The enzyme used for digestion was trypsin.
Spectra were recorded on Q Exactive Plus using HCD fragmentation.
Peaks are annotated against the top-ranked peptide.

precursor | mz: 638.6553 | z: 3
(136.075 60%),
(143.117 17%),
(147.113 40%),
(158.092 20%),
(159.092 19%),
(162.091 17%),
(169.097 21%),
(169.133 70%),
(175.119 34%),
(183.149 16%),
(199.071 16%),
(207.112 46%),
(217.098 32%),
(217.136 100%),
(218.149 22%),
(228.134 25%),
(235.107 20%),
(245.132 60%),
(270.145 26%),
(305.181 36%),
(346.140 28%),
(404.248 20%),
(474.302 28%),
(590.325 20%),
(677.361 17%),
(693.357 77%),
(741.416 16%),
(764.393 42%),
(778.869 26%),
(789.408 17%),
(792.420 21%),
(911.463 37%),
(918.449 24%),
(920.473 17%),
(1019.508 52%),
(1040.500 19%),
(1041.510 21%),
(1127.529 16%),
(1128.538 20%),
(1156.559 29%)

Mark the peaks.
ion	m/z
y1-NH3+	158.092
y1+	175.119
a2+	217.136
b2+	245.132
internal-PTA	270.145
y4+	474.302
y14++	778.869
y7+	789.408
y8+	918.449
y9+	1019.508
y10+	1156.559

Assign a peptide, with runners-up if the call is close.
IMLPTAMHTEAEDVSLR
P(correct): 0.99

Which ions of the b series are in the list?
b2.

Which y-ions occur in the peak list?
y1, y4, y7, y8, y9, y10 and y14.

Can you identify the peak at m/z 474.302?
At m/z 474.302: y4+, corresponding to the last 4 residues (VSLR), charge 1+.